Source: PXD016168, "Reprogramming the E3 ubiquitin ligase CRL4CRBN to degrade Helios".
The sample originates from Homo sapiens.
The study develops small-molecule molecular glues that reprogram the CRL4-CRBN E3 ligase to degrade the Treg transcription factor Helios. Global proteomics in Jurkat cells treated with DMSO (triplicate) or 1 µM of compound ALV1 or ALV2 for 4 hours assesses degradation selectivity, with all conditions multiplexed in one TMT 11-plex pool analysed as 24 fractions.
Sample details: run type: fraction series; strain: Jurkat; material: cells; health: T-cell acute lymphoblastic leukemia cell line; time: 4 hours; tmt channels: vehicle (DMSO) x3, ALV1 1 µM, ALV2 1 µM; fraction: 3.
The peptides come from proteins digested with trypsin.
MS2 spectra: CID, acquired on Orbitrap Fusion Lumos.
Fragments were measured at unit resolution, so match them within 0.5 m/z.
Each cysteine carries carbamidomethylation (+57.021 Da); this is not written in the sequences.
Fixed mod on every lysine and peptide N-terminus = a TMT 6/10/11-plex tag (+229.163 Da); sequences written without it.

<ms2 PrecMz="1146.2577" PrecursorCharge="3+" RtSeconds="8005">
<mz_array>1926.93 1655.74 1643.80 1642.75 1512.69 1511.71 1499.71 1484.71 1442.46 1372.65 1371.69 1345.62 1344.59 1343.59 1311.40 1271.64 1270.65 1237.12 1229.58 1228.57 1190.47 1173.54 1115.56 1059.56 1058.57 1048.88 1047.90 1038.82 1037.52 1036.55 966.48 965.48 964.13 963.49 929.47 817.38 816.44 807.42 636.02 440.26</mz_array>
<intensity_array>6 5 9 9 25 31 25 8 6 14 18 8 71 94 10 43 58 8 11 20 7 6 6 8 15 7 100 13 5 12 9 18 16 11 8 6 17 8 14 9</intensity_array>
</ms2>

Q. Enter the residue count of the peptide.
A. The peptide has 32 residues.

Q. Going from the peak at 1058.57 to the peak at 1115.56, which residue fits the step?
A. The difference is 56.99, which corresponds to glycine (G), residue mass 57.02.

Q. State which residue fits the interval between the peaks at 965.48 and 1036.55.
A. The separation is 71.07, consistent with alanine (A) at residue mass 71.04.

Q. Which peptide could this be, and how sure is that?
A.
* EENVDIEGLDPAPSVSALTPHAGTGPVNPPAR (confident)

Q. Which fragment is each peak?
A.
| m/z | ion |
|---|---|
| 440.26 | y4 |
| 807.42 | y8 |
| 965.48 | y10 |
| 1036.55 | y11 |
| 1173.54 | y12 |
| 1270.65 | y13 |
| 636.02 | y13++ |
| 1371.69 | y14 |
| 1484.71 | y15 |
| 1642.75 | y17 |
| 963.49 | y20++ |
| 1047.90 | y22++ |
| 1190.47 | y25++ |
| 1311.40 | y27++ |
| 816.44 | b5 |
| 929.47 | b6 |
| 1058.57 | b7 |
| 1115.56 | b8 |
| 1228.57 | b9 |
| 1343.59 | b10 |
| 1511.71 | b12 |
| 1237.12 | b22++ |
| 1442.46 | b27++ |
| 1499.71 | b28++ |
| 817.38 | b5 M+1 |
| 966.48 | y10 M+1 |
| 1037.52 | y11 M+1 |
| 1059.56 | b7 M+1 |
| 1229.58 | b9 M+1 |
| 1271.64 | y13 M+1 |
| 1344.59 | b10 M+1 |
| 1372.65 | y14 M+1 |
| 1512.69 | b12 M+1 |
| 1643.80 | y17 M+1 |